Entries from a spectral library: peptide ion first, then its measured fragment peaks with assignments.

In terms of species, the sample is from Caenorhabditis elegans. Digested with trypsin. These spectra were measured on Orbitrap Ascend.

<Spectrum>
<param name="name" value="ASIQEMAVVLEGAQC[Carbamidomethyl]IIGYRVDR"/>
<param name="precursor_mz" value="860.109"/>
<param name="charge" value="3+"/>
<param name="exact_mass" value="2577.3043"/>
<mass_to_charge>106.668 106.724 113.948 114.004 121.118 121.173 121.229 128.288 131.082 143.475 159.076 173.128 175.119 240.098 242.150 254.150 258.109 289.187 329.182 371.192 372.122 389.148 400.219 440.214 443.159 460.186 511.250 529.261 542.227 567.277 640.329 642.293 660.302 675.853 704.362 713.330 731.338 748.376 760.376 763.721 764.055 768.883 769.729 770.059 807.421 807.755 812.401 825.425 830.407 854.440 874.959 924.493 929.472 960.012 1025.532 1042.559 1081.048 1090.054 1145.071 1145.573 1154.083 1210.625 1211.126 1390.695</mass_to_charge>
<rel>4 3 3 4 4 5 3 3 3 4 4 6 17 3 18 23 12 6 4 5 5 4 8 3 7 4 6 11 4 3 3 7 7 5 41 4 8 4 3 12 19 32 3 7 4 7 4 51 6 5 86 74 4 89 90 3 6 100 3 19 63 6 10 4</rel>
<ion>"" "" "" "" "" "" "" "" "a2" "" "b2" "" "y1" "QE-H2O internal" "IQ internal" "b3-H2O" "QE internal" "" "SIQ internal" "IQE internal" "" "QEM internal" "b4" "" "" "QEMA internal" "b5-H2O" "b5" "" "" "y10++" "b6-H2O" "b6" "y11++" "y12++" "b7-H2O" "b7" "y6-NH3" "y13-NH3++" "" "" "y13++" "y20+++" "y20+++ iso1" "y21+++" "y21+++ iso1" "b8-H2O" "y14++" "b8" "p-NH3+++" "y15++" "y16++" "b9" "y17++" "y18++" "b10" "y19-H2O++" "y19++" "" "y20-NH3++" "y20++" "y21++" "y21++ iso1" "y12-NH3"</ion>
</Spectrum>
Confidence: very strong